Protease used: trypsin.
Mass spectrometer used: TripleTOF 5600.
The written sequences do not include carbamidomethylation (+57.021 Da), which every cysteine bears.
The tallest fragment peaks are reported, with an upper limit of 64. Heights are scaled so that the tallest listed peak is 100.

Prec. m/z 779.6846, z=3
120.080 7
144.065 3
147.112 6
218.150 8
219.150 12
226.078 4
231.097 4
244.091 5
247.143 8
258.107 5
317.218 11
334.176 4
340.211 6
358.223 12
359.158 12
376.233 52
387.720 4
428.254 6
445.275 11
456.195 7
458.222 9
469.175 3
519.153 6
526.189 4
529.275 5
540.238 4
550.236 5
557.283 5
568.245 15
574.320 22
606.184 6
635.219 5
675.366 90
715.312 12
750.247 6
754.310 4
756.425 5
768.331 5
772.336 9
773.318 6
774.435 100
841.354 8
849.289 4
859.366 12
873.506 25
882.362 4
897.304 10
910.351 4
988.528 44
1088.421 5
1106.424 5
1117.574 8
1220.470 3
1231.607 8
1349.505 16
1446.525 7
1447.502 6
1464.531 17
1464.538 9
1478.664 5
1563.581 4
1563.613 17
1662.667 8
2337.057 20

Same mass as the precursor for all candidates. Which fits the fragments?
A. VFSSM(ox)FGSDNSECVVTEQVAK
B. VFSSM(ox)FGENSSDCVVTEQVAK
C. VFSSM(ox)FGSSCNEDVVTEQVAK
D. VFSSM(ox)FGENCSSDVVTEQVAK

C, namely VFSSM(ox)FGSSCNEDVVTEQVAK.

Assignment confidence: 99%
Labelled peaks: 120.08: F immonium, 147.11: y1, 218.15: y2, 219.15: a2, 231.10: int(TE), 244.09: int(NE), 247.14: b2, 258.11: int(EQ), 317.22: y3, 334.18: b3, 359.16: int(TEQ), 387.72: y7++, 428.25: y4-NH3, 445.28: y4, 458.22: int(VTEQ), 469.18: int(FSSM(ox)), 519.15: int(CNED), 550.24: b5-H2O, 568.25: b5, 574.32: y5, 675.37: y6, 715.31: b6, 756.43: y7-H2O, 772.34: b7, 774.44: y7, 841.35: b8-H2O, 859.37: b8, 873.51: y8, 988.53: y9, 1088.42: b10-H2O, 1106.42: b10, 1117.57: y10, 1220.47: b11, 1231.61: y11, 1349.51: b12, 1446.53: b13-H2O, 1447.50: b13-NH3, 1464.54: b13, 1478.66: y13, 1563.61: b14, 1662.67: b15